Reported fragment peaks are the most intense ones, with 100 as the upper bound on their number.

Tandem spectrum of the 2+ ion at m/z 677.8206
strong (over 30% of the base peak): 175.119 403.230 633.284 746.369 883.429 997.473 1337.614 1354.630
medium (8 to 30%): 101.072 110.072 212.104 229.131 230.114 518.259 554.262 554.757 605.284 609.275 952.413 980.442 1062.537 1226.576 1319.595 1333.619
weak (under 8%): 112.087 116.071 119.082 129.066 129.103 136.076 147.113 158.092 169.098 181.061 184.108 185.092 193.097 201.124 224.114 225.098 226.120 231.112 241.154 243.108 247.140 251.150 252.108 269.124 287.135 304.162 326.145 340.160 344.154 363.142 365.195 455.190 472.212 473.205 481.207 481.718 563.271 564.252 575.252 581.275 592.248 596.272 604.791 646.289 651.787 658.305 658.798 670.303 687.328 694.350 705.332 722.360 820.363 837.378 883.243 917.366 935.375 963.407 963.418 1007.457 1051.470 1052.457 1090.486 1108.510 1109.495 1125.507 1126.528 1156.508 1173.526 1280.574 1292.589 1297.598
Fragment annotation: 175.119 -> y(1), 304.162 -> y(2), 403.230 -> y(3), 518.259 -> y(4), 633.284 -> y(5), 746.369 -> y(6), 883.429 -> y(7), 997.473 -> y(8), 563.271 -> y(9) 2+, 1226.576 -> y(10), 129.066 -> b(2), 230.114 -> b(3), 472.212 -> b(5), 609.275 -> b(6), 722.360 -> b(7), 837.378 -> b(8), 952.413 -> b(9), 158.092 -> y(1)-NH3, 287.135 -> y(2)-NH3, 980.442 -> y(8)-NH3, 1108.510 -> y(9)-NH3, 554.262 -> y(9)-H2O 2+, 554.757 -> y(9)-NH3 2+, 604.791 -> y(10)-H2O 2+, 605.284 -> y(10)-NH3 2+, 212.104 -> b(3)-H2O, 340.160 -> b(4)-H2O, 455.190 -> b(5)-NH3, 592.248 -> b(6)-NH3, 705.332 -> b(7)-NH3, 820.363 -> b(8)-NH3, 101.072 -> a(2), 1354.630 -> parent, 224.114 -> internal NH-CO, 243.108 -> internal QN, 251.150 -> internal HL, 252.108 -> internal NH, 365.195 -> internal NHL, 481.207 -> internal HLDD, 110.072 -> H immonium, 112.087 -> R-NH3 immonium
Peptide call: GATQNHLDDVER - secure
Modified residues: none
Molecular formula: C54H87N19O22
Calculated mass: 1353.6273 Da
Intensity explained: 69%
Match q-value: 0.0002
Protein match: T-complex protein 1 subunit theta (SMACR_01988, A0A8S8ZQT0)
Protein positions: 379-390
Measured neutral mass: 1353.627 Da
Order not fixed by the main ion series: G1-A2

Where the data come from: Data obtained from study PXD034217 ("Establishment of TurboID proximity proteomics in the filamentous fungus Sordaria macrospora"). Source organism: Sordaria macrospora. The study establishes TurboID-based proximity labeling (BioID) in the filamentous fungus Sordaria macrospora, using the STRIPAK complex interactor SCI1 as bait. Four biological replicates of a deletion strain complemented with SCI1-TurboID and four of a control strain expressing free TurboID were biotin-boosted, and biotinylated proteins were affinity-enriched and quantified label-free. Sample details: material: mycelium; medium: Sordaria Westergaard's medium with 50 nM biotin and 40 mg/L arginine; time: 4 days growth; treatment: biotin boost 10 µM, 30 min; extract: biotin affinity purification (Strep-Tactin). Digestion of the proteins employed trypsin. The experiment used Q Exactive HF as its mass spectrometer. Processing: isotope clusters collapsed and converted to charge 1; other peaks left as measured.